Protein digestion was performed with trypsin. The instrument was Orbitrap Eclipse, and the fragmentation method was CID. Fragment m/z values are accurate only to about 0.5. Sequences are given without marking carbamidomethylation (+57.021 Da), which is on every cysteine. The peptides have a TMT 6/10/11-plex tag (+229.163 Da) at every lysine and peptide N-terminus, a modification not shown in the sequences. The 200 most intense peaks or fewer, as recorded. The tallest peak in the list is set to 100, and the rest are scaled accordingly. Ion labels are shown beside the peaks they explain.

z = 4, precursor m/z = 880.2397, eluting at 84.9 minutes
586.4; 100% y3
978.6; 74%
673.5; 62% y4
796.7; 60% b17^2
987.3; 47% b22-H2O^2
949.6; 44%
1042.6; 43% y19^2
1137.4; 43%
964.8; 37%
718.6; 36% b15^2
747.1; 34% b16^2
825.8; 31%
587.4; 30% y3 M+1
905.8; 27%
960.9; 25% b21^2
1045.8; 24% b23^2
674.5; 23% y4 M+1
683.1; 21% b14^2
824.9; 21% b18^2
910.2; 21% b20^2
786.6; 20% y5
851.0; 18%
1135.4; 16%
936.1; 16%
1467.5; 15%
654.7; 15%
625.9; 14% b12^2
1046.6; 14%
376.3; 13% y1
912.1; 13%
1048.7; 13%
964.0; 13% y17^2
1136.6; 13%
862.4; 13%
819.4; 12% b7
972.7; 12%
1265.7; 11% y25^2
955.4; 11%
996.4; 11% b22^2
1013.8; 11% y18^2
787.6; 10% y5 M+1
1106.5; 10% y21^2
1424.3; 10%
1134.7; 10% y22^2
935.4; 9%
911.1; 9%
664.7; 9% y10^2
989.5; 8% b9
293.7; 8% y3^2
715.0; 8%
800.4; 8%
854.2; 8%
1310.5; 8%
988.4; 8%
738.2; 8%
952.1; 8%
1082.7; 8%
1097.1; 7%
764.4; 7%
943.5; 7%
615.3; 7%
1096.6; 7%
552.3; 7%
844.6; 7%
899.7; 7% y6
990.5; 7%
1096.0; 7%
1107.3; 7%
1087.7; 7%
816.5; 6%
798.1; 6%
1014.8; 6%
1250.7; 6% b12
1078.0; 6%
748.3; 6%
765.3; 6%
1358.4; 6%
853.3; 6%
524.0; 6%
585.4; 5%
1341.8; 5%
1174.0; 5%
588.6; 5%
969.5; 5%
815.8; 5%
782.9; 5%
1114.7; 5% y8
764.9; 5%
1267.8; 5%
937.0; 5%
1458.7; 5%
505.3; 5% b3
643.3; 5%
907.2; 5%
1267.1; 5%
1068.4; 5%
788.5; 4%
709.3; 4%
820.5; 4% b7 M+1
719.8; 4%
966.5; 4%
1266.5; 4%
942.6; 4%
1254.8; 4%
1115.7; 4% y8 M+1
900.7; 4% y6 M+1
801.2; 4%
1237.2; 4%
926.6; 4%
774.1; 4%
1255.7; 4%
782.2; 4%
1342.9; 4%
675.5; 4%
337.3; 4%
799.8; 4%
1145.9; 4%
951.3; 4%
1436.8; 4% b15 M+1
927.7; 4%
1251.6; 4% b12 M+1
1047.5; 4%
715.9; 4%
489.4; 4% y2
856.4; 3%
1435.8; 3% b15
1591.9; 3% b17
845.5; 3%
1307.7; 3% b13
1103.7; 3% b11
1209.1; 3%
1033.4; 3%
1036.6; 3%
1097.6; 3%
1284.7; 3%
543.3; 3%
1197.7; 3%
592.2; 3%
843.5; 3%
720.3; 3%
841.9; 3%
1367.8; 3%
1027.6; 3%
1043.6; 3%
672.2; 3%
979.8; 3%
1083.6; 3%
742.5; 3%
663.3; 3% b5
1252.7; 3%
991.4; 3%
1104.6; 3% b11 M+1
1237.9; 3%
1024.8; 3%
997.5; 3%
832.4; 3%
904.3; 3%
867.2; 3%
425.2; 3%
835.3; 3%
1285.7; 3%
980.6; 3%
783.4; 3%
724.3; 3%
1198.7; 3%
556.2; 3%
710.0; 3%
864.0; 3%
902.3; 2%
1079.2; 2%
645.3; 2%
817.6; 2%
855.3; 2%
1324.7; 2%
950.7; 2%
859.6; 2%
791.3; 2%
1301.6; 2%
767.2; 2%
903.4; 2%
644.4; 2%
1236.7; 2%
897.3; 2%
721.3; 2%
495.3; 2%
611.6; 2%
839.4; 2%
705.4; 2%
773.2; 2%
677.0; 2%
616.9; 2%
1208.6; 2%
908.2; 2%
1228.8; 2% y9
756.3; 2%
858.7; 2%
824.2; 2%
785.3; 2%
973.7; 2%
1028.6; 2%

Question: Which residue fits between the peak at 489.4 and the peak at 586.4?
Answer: Subtraction gives 97.0, which matches the residue mass of proline (P) (97.1).

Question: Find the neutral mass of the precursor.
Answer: A neutral mass of 3516.930 Da follows from (m/z − 1.00728) × 4.

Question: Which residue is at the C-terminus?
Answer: K (lysine).

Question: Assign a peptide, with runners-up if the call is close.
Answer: GSMGTGVGLGGFGGAGVGGITAVTVNQSLLSPLK [0.99]

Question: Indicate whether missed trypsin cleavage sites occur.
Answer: Missed sites: 0.

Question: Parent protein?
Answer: Keratin, type II cytoskeletal 8 (Krt8, P11679), residues 50 to 83.